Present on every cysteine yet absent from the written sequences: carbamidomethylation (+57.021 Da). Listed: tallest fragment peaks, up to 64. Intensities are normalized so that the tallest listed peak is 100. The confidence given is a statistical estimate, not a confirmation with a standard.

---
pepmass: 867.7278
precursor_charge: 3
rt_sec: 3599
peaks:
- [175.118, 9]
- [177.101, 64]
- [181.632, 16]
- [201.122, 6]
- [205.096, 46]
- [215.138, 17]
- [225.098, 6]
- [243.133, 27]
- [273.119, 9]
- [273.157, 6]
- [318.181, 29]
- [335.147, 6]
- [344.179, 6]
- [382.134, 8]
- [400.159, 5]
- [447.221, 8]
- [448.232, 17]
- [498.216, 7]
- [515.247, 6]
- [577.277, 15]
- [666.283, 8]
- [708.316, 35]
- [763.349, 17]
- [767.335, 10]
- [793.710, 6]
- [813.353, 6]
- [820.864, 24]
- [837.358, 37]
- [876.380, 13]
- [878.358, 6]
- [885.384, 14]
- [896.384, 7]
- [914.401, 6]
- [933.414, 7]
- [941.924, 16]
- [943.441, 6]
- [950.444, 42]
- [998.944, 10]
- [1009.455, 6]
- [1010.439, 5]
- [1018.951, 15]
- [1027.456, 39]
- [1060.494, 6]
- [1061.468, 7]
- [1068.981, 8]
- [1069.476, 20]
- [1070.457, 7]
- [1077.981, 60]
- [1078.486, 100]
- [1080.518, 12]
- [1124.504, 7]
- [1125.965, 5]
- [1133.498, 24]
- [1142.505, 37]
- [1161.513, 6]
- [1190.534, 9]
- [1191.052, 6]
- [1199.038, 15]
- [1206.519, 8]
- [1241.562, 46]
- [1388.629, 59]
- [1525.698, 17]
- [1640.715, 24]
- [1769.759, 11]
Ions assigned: 175.118 -> y(1) +R | 335.147 -> y(2) +C | 448.232 -> y(3) +L | 577.277 -> y(4) +E | 708.316 -> y(5) +M | 837.358 -> y(6) +E | 950.444 -> y(7) +L | 1078.486 -> y(8) +Q | 1241.562 -> y(9) +Y | 1388.629 -> y(10) +F | 1525.698 -> y(11) +H | 763.349 -> y(11)++ | 1640.715 -> y(12) +D | 820.864 -> y(12)++ | 1769.759 -> y(13) +E | 885.384 -> y(13)++ | 941.924 -> y(14)++ +L | 998.944 -> y(15)++ +N | 1027.456 -> y(16)++ +G | 1077.981 -> y(17)++ +T | 1142.505 -> y(18)++ +E | 1199.038 -> y(19)++ +L | 205.096 -> b(2) +GF | 318.181 -> b(3) +L | 447.221 -> b(4) +E | 933.414 -> y(7)-NH3 | 1060.494 -> y(8)-H2O | 1061.468 -> y(8)-NH3 | 876.380 -> y(13)-H2O++ | 1018.951 -> y(16)-NH3++ | 1069.476 -> y(17)-NH3++ | 1133.498 -> y(18)-H2O++ | 1190.534 -> y(19)-NH3++ | 943.441 -> b(9)-H2O | 177.101 -> a(2) | 215.138 -> internal LE-CO | 243.133 -> internal LE | 273.119 -> internal TGN | 344.179 -> internal LET | 382.134 -> internal EDH | 400.159 -> internal DHF
Sequence: GFLETGNLEDHFYQLEMELCR
Confidence: confident, 99%
Calculated mass: 2600.1676 Da | Precursor mass error: -2.3 ppm | Organism: Saccharomyces cerevisiae | Precursor neutral mass: 2600.162 Da

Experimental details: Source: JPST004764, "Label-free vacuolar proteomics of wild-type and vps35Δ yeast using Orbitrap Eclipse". The specimen is from Saccharomyces cerevisiae. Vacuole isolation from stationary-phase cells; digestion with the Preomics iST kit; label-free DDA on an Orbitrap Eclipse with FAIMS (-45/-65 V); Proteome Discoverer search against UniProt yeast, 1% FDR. Recorded for this sample: strain: BY4741; material: isolated vacuoles; genotype: vps35 deletion; time: stationary phase. The digesting enzyme was trypsin. Data were collected with HCD fragmentation on Orbitrap Eclipse.